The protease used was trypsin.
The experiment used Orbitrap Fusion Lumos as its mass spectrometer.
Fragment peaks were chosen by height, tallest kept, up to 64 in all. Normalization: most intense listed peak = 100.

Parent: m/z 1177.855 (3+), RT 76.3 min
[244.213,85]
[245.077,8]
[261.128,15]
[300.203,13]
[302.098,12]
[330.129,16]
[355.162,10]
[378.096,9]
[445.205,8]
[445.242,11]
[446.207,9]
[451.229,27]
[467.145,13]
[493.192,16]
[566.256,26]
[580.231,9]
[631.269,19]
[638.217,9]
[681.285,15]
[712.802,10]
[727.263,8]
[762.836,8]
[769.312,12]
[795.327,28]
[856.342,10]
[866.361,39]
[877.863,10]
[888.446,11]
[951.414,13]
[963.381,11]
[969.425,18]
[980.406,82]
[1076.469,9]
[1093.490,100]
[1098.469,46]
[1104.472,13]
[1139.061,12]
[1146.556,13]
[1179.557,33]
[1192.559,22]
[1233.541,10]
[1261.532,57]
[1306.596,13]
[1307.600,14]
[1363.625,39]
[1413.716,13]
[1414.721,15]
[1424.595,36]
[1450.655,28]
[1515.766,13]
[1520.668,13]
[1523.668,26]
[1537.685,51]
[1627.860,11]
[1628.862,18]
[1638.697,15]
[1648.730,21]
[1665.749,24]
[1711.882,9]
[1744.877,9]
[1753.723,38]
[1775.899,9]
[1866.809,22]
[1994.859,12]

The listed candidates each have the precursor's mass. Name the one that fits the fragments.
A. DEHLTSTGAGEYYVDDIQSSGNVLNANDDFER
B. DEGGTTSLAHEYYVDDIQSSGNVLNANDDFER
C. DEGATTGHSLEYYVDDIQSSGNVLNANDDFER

DEGATTGHSLEYYVDDIQSSGNVLNANDDFER (C). b and y ions matched to peaks: 25 for A, 26 for B and 28 for C.

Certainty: 0.99
Assigned peaks: 1093.49 (y9); 980.41 (y8); 1261.53 (b12); 1537.69 (y14); 1098.47 (b11); 1363.63 (y12); 866.36 (y7); 1753.72 (b16); 1424.60 (b13); 795.33 (y6); 1450.66 (y13); 451.23 (y3); 566.26 (y4); 1523.67 (b14); 1665.75 (y15); 1866.81 (b17); 1192.56 (y10); 1648.73 (y15-NH3); 631.27 (b12++); 969.43 (b10); 330.13 (int. VDD); 493.19 (int. YVDD); 681.29 (y5); 1638.70 (b15); 1307.60 (y11 iso1); 1520.67 (y14-NH3); 1306.60 (y11); 1104.47 (b21-H2O++); 951.41 (b10-H2O); 769.31 (b8); 1994.86 (b18); 302.10 (b3); 963.38 (y8-NH3); 712.80 (b13++); 1233.54 (a12); 856.34 (b9); 1076.47 (y9-NH3); 245.08 (b2)